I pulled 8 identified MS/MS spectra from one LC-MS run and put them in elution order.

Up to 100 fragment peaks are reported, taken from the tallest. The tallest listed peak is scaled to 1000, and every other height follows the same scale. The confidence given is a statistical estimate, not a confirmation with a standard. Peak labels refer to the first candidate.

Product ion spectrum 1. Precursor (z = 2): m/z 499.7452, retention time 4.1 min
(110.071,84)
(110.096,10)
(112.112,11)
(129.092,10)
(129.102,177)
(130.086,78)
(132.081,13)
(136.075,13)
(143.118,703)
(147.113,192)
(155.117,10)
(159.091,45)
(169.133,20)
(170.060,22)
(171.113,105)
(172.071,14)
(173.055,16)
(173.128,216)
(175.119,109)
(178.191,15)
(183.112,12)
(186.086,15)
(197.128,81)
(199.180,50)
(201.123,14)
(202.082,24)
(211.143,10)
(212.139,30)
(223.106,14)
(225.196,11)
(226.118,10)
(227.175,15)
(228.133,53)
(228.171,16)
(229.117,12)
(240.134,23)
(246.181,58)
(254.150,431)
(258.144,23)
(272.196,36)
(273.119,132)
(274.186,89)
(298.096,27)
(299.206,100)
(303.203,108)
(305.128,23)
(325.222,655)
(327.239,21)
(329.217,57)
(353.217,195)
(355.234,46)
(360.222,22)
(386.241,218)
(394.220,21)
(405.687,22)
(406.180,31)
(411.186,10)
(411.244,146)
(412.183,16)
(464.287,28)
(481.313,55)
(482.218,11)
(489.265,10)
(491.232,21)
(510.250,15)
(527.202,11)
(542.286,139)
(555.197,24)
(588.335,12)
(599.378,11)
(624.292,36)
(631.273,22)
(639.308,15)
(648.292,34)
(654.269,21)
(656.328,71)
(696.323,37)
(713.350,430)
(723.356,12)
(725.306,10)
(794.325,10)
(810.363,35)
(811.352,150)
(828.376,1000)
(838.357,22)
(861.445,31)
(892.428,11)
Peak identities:
y1+	175.119
y2+	274.186
y3+	411.244
y4+	542.286
y5+	656.328
y6+	713.350
y7+	828.376
b2+	171.113
b7+	725.306
y3-NH3+	394.220
y5-NH3+	639.308
y6-NH3+	696.323
y7-H2O+	810.363
y7-NH3+	811.352
y7-H2O++	405.687
y7-NH3++	406.180
a2+	143.118
a3+	258.144
precursor-NH3++	491.232
internal GN	172.071
internal DG	173.055
internal ID-CO	201.123
internal ID	229.117
internal NMHV	482.218
imm H	110.071
Candidates:
* GIDGNMHVR - near certain
Mods: none
Precursor mass error: -0.5 ppm
Bond coverage: 7 of 8
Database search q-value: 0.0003
Order not shown by the fragments: G1-I2

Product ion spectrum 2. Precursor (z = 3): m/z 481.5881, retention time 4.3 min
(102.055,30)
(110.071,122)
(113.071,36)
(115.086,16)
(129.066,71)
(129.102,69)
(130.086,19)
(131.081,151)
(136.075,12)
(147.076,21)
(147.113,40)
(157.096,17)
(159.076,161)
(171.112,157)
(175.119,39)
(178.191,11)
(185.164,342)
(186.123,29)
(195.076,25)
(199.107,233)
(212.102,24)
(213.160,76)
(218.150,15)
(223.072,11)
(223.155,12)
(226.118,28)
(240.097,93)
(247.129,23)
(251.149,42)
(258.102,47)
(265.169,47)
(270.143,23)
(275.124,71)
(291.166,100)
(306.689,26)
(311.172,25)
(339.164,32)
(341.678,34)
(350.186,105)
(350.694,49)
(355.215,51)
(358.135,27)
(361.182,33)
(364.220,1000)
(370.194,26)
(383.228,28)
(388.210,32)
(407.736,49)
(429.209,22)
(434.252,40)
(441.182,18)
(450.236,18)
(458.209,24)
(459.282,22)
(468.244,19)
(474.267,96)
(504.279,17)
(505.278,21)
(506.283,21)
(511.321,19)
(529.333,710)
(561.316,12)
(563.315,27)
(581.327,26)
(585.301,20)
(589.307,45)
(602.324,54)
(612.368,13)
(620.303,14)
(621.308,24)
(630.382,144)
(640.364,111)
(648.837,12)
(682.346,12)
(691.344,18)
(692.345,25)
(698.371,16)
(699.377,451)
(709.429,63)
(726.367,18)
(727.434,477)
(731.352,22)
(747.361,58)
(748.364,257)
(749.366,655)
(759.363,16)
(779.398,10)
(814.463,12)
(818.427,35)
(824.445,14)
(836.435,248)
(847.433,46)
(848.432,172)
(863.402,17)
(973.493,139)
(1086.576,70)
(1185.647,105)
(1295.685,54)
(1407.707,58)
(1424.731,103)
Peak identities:
y1+	175.119
y3+	361.182
y4+	474.267
y5+	602.324
y6+	699.377
y7+	836.435
y8+	973.493
y9+	1086.576
y10+	1185.647
y5-NH3+	585.301
y6-NH3+	682.346
y6-NH3++	341.678
y7-H2O+	818.427
y11-H2O+	1295.685
y11-NH3++	648.837
b2-H2O+	240.097
b3-H2O+	339.164
b5-H2O+	589.307
b6-H2O+	726.367
a1+	102.055
internal LHH	388.210
imm H	110.071
Candidates:
* EQVLHHPQLGER - near certain
Mods: none
Precursor mass error: -0.1 ppm
Bond coverage: 9 of 11
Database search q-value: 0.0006
Order not shown by the fragments: E1-Q2, G10-E11

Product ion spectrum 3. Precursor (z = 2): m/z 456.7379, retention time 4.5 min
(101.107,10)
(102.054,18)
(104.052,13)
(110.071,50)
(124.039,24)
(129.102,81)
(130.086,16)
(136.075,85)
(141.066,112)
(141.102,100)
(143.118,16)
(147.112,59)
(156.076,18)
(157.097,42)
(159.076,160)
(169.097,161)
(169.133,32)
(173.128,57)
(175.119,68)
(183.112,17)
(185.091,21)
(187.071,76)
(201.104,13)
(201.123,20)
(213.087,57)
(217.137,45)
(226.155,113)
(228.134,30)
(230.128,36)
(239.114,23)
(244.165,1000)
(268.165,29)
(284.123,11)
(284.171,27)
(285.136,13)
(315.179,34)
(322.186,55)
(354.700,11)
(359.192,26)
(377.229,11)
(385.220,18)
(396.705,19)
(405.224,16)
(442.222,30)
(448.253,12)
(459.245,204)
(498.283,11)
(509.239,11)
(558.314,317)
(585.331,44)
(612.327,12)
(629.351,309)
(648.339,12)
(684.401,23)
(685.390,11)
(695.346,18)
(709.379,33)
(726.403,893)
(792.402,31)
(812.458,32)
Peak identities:
y1+	175.119
y2+	322.186
y3+	459.245
y4+	558.314
y5+	629.351
y5++	315.179
y6+	726.403
b2+	187.071
b3+	284.123
y3-NH3+	442.222
y5-NH3+	612.327
y6-NH3+	709.379
a2+	159.076
internal PA-CO	141.102
internal PA	169.097
internal PAV	268.165
internal HF	285.136
internal PAVH	405.224
imm E	102.054
imm H	110.071
Candidates:
* GEPAVHFR - near certain
Mods: none
Precursor mass error: -0.1 ppm
Bond coverage: 6 of 7
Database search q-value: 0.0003
Order not shown by the fragments: G1-E2

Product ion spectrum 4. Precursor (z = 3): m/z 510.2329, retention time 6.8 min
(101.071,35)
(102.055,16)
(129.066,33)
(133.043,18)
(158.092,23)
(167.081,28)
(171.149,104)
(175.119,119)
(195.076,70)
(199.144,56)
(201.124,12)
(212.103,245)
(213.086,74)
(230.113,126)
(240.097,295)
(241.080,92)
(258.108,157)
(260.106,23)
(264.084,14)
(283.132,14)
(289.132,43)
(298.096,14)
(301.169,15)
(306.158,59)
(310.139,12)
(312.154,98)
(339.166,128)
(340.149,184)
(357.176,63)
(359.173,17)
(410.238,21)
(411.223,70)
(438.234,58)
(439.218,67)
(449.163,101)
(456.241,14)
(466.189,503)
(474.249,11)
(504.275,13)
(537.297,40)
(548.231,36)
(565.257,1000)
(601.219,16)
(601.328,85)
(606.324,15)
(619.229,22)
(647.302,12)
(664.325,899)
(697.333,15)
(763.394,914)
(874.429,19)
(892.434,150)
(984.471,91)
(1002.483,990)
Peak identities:
y1+	175.119
y4+	504.275
y5+	601.328
y5++	301.169
b2+	298.096
b5+	619.229
y1-NH3+	158.092
b5-H2O+	601.219
a1+	133.043
imm E	102.055
Candidates:
* C(cam)HGYTPPDPESLR - very likely
Mods: carbamidomethylation on C1
Precursor mass error: -0.5 ppm
Bond coverage: 5 of 12
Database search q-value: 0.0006
Order not shown by the fragments: C1-H2, G3-T5, P6-D8, E10-L12

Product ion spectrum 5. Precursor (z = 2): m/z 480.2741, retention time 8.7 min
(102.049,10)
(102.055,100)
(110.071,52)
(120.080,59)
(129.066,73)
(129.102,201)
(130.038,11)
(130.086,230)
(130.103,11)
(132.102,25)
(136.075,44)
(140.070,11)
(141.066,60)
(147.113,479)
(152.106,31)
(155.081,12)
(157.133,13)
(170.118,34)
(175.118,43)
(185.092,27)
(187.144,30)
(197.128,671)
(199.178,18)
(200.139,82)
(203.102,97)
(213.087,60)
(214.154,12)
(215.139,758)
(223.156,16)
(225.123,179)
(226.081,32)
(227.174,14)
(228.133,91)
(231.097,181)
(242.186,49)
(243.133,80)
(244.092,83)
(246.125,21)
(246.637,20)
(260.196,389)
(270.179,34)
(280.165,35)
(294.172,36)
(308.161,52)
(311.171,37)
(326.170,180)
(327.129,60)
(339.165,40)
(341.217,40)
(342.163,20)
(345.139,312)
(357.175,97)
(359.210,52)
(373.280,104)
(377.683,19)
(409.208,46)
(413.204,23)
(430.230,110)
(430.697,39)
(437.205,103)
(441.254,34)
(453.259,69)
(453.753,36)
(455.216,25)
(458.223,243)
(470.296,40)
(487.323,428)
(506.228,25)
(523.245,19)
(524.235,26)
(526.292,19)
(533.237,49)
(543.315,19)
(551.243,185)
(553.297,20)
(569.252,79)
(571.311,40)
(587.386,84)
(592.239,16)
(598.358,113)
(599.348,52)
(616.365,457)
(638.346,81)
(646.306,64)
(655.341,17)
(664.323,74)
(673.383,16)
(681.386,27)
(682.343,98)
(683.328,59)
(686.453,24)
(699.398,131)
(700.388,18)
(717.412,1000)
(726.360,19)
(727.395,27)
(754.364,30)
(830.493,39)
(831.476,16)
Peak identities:
y1+	147.113
y2+	260.196
y3+	373.280
y4+	487.323
y5+	616.365
y6+	717.412
y6++	359.210
y7+	830.493
b2+	243.133
y1-H2O+	129.102
y1-NH3+	130.086
y2-H2O+	242.186
y4-NH3+	470.296
y5-H2O+	598.358
y6-H2O+	699.398
y6-NH3+	700.388
b2-H2O+	225.123
b3-H2O+	326.170
b4-H2O+	455.216
b5-H2O+	569.252
b6-H2O+	682.343
b6-NH3+	683.328
a1+	102.055
a2+	215.139
internal IL-CO	199.178
internal NI-CO	200.139
internal TE-CO	203.102
internal TE-H2O	213.087
internal EN-H2O	226.081
internal IL	227.174
internal NI	228.133
internal TE	231.097
internal EN	244.092
internal TEN-H2O	327.129
internal ENI-H2O	339.165
internal NIL	341.217
internal TEN	345.139
internal ENI	357.175
internal LTEN	458.223
Candidates:
* ELTENILK - near certain
Mods: none
Precursor mass error: +0.1 ppm
Bond coverage: 7 of 7
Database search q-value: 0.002
Order not shown by the fragments: none

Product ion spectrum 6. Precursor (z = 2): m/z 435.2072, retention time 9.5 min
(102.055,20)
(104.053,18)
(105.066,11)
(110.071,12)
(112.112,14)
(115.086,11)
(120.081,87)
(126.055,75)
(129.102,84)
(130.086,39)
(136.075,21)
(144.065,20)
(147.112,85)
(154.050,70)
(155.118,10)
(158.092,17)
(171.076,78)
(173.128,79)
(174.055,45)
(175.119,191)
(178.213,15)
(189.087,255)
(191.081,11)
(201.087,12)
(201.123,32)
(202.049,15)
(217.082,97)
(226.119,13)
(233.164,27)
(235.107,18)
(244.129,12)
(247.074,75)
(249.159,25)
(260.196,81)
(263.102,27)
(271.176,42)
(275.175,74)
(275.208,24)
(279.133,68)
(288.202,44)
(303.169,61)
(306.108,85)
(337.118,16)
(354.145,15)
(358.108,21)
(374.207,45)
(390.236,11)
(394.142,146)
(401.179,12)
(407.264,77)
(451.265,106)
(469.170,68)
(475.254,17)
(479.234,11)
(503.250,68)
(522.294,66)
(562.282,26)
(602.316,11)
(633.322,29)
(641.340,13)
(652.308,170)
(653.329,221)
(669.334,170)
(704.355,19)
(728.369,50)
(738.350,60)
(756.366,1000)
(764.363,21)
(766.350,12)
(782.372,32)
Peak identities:
y1+	147.112
y2+	260.196
y3+	407.264
y4+	522.294
y5+	653.329
y6+	782.372
b2+	217.082
y1-H2O+	129.102
y1-NH3+	130.086
y3-NH3+	390.236
y6-H2O+	764.363
a2+	189.087
internal MDF	394.142
imm E	102.055
imm M	104.053
imm F	120.081
Candidates:
* SEMDFLK - near certain
Mods: none
Precursor mass error: -0.2 ppm
Bond coverage: 6 of 6
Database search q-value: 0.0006
Order not shown by the fragments: none

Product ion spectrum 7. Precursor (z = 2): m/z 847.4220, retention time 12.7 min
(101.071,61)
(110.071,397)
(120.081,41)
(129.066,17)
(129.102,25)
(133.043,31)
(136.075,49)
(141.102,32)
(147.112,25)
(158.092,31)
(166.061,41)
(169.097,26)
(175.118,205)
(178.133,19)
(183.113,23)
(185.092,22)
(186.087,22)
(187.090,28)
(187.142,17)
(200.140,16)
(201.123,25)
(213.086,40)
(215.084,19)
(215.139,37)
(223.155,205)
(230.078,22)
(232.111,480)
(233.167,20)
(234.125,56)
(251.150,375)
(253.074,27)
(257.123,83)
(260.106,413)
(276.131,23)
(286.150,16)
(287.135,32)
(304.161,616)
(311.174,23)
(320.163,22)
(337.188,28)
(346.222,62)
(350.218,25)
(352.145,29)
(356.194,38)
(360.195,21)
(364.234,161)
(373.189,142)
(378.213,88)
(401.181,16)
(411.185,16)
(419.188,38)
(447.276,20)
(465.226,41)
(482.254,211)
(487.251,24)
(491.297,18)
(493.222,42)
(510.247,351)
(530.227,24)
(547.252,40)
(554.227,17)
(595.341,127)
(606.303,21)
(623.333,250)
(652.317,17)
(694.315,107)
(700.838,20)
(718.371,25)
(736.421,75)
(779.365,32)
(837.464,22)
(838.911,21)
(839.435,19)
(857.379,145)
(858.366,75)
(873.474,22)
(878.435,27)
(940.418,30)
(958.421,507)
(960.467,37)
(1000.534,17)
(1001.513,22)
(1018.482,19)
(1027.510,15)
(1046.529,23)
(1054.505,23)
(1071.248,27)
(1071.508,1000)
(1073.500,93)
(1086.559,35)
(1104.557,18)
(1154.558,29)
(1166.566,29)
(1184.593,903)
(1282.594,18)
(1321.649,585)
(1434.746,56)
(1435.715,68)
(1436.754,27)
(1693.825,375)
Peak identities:
y1+	175.118
y2+	304.161
y3+	419.188
y4+	547.252
y5+	694.315
y6+	857.379
y7+	958.421
y8+	1071.508
y9+	1184.593
y10+	1321.649
y11+	1434.746
b2+	260.106
b3+	373.189
b4+	510.247
b5+	623.333
b6+	736.421
b7+	837.464
b8+	1000.534
y1-NH3+	158.092
y2-H2O+	286.150
y2-NH3+	287.135
y3-H2O+	401.181
y7-H2O+	940.418
y10-H2O++	652.317
a1+	133.043
a2+	232.111
a4+	482.254
a5+	595.341
precursor-NH3++	838.911
precursor+	1693.825
internal LT-CO	187.142
internal LT	215.139
internal LH-CO	223.155
internal LH	251.150
internal FQ	276.131
internal VLH	350.218
internal LHL	364.234
internal YFQD	554.227
imm Q	101.071
imm H	110.071
imm F	120.081
imm Y	136.075
Candidates:
* C(cam)VLHLLTYFQDER - near certain
Mods: carbamidomethylation on C1
Precursor mass error: +0.0 ppm
Bond coverage: 11 of 12
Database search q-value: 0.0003
Order not shown by the fragments: C1-V2

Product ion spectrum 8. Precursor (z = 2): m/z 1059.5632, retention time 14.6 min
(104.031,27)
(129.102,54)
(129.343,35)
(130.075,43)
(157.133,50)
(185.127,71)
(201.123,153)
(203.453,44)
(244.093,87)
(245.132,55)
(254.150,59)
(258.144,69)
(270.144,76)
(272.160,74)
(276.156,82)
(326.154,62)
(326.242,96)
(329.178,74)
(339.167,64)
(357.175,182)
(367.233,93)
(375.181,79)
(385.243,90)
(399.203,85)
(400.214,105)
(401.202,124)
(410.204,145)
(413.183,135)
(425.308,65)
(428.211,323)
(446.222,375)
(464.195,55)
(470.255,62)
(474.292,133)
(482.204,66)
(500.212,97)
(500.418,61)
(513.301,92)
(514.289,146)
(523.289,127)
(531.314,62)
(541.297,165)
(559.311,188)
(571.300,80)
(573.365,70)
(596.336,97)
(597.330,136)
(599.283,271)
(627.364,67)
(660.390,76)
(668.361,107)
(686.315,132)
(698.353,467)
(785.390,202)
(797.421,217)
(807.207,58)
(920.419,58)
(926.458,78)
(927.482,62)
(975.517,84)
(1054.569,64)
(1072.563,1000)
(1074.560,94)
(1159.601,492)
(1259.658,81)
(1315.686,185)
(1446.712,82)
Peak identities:
y2+	276.156
y4+	474.292
y5+	573.365
y6+	660.390
y9+	975.517
y10+	1072.563
y11+	1159.601
y13+	1315.686
y14+	1446.712
b2+	201.123
b4+	375.181
b6+	559.311
y1-H2O+	129.102
y2-H2O+	258.144
y10-H2O+	1054.569
y11-H2O++	571.300
b3-H2O+	270.144
b4-H2O+	357.175
b5-H2O+	470.255
b6-H2O+	541.297
a6+	531.314
internal SLA-H2O	254.150
internal SLA	272.160
internal PPM	326.154
internal SLAI	385.243
internal SPPM	413.183
internal PPMSSV	599.283
Candidates:
* ISSSLAIMGVSPPMSSVVVEK - near certain
Mods: none
Precursor mass error: +0.3 ppm
Bond coverage: 12 of 20
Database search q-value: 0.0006
Order not shown by the fragments: I1-S2, L5-A6, G9-V10, P13-S15, E20-K21

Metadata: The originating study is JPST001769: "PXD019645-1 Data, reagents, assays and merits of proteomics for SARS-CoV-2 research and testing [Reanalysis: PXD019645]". enzyme=trypsin. Acquisition was done on Orbitrap Fusion Lumos.